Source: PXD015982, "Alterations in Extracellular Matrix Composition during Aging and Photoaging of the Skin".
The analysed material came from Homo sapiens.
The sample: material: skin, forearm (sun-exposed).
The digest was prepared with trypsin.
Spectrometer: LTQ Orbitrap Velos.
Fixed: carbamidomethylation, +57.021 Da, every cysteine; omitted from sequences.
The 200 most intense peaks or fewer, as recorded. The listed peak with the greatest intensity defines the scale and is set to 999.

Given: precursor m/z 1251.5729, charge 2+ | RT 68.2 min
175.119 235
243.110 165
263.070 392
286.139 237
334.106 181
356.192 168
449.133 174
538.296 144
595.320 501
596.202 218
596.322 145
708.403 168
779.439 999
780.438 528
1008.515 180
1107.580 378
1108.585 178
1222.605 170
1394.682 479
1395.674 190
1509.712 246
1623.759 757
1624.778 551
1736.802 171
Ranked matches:
- AVDAM[Oxidation]DFINDATDVNDALGYVTR | very strong
Modifications: oxidation on M5; Calculated monoisotopic mass: 2501.1380 Da; Intensity explained: 83%; Bond coverage: 12 of 22; Observed mass: 2501.131 Da; Order not shown by the fragments: A1-D3, A4-I8, A11-T12, N15-D16, Y20-T22
What each peak is: 779.439 (y7+), 1623.759 (y15+), 780.438 (y7+ 13C), 595.320 (y5+), 1394.682 (y13+), 263.070 (int M[Oxidation]D), 1107.580 (y10+), 1509.712 (y14+), 286.139 (b3+), 175.119 (y1+), 1395.674 (y13+ 13C), 334.106 (int DAM[Oxidation]), 1008.515 (y9+), 1108.585 (y10+ 13C), 449.133 (int DAM[Oxidation]D), 1222.605 (y11+), 708.403 (y6+), 596.322 (y5+ 13C), 538.296 (y4+)